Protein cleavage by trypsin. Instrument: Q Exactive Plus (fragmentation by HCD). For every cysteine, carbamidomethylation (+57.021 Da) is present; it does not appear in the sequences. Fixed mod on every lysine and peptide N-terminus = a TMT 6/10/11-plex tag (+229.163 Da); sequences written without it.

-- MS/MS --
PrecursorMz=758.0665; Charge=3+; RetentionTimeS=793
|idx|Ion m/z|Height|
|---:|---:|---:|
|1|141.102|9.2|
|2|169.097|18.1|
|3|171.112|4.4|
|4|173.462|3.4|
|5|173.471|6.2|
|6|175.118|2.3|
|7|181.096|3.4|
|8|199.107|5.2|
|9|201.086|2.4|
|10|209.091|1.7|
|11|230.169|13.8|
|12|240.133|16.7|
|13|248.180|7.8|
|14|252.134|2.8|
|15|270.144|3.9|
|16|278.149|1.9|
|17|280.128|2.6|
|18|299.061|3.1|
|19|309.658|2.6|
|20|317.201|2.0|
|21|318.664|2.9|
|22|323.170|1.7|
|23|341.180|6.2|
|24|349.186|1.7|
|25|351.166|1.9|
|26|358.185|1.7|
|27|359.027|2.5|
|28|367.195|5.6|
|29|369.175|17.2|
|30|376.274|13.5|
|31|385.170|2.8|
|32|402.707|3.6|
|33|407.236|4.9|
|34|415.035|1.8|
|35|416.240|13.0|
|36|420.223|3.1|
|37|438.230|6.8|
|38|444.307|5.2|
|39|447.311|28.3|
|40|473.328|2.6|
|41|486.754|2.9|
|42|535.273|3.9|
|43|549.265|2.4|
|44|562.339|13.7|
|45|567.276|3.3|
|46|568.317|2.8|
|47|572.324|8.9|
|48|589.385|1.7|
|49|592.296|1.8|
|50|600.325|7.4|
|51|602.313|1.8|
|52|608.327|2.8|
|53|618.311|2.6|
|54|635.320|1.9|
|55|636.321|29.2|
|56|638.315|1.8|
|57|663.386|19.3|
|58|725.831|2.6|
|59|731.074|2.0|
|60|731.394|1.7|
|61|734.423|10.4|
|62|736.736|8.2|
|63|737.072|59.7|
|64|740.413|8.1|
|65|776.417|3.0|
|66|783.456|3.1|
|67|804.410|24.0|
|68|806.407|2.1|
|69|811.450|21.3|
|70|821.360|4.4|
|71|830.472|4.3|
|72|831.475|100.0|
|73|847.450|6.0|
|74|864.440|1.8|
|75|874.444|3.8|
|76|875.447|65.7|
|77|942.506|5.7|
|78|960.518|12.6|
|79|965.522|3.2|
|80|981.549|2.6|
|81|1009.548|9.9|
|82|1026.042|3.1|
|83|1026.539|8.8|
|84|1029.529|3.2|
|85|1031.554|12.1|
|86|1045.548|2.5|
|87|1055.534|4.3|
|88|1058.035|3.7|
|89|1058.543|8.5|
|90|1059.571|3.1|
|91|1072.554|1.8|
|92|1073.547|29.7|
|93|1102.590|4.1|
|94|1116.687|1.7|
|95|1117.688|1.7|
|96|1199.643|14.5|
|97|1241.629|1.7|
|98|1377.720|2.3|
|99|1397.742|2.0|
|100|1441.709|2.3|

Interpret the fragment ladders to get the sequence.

The 3+ precursor ion, m/z 758.0665, has neutral mass 2271.178 Da.

y series read C-terminus first; origin at water plus a proton (19.018):
y1 376.274: +357.256 = K(+229.16)
y2 447.311: +71.037 = A
y3 562.339: +115.028 = D
y4 663.386: +101.047 = T
y5 734.423: +71.037 = A
y6 831.475: +97.052 = P
y7 960.518: +129.043 = E
y8 1031.554: +71.036 = A
y9 1102.590: +71.036 = A
y10 1199.643: +97.053 = P
y12 1397.742: +198.099 = possibly P + T (order not shown)
From the last y ion to the intact peptide (MH+): 874.44 = a gap, left open

Start at 1.007 (a proton) and follow the b series from the N-terminus:
b1 317.201: +316.194 = S with the terminal +229.16
b3 535.273: +218.072 = possibly A + M(+15.99), or M + S (order not shown)
b4 636.321: +101.048 = T
b6 804.410: +168.089 = possibly A + P (order not shown)
b7 875.447: +71.037 = A
b9 1073.547: +198.100 = possibly P + T (order not shown)
b11 1241.629: +168.082 = possibly A + P (order not shown)
b13 1441.709: +200.080 = possibly A + E (order not shown)

Reading, N- to C-terminus: S{218.072}T{168.089}A{198.100}PAAEPATDAK (unresolved stretches are given as masses).

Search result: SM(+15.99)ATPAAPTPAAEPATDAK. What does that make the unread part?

218.072: M(+15.99)A, 218.073 by calculation
168.089: PA, 168.090 by calculation
198.100: PT, 198.100 by calculation
The whole peptide comes to 2271.182 Da, against 2271.178 measured.

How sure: 0.99
Assignments:
  376.274 y1
  447.311 y2
  562.339 y3
  663.386 y4
  734.423 y5
  831.475 y6
  416.240 y6 2+
  960.518 y7
  1031.554 y8
  1102.590 y9
  1199.643 y10
  600.325 y10 2+
  1397.742 y12
  317.201 b1
  535.273 b3
  636.321 b4
  804.410 b6
  875.447 b7
  1073.547 b9
  1241.629 b11
  1441.709 b13
  407.236 y6-H2O 2+
  942.506 y7-H2O
  572.324 b4-CH4SO
  618.311 b4-H2O
  740.413 b6-CH4SO
  811.450 b7-CH4SO
  1009.548 b9-CH4SO
  1055.534 b9-H2O
  1377.720 b13-CH4SO
  608.327 a4
  776.417 a6
  847.450 a7
  1045.548 a9
  736.736 prec-CH4SO 3+
  141.102 internal PA-CO
  169.097 internal PA
  171.112 internal TP-CO
  181.096 internal TP-H2O
  199.107 internal TP
  201.086 internal AE
  240.133 internal PAA
  252.134 internal ATP-H2O
  270.144 internal ATP
  341.180 internal ATPA
  367.195 internal APTP
  369.175 internal PAAE
  385.170 internal PATD
  438.230 internal PAAPT
  567.276 internal PTPAAE
  230.169 cleaved tag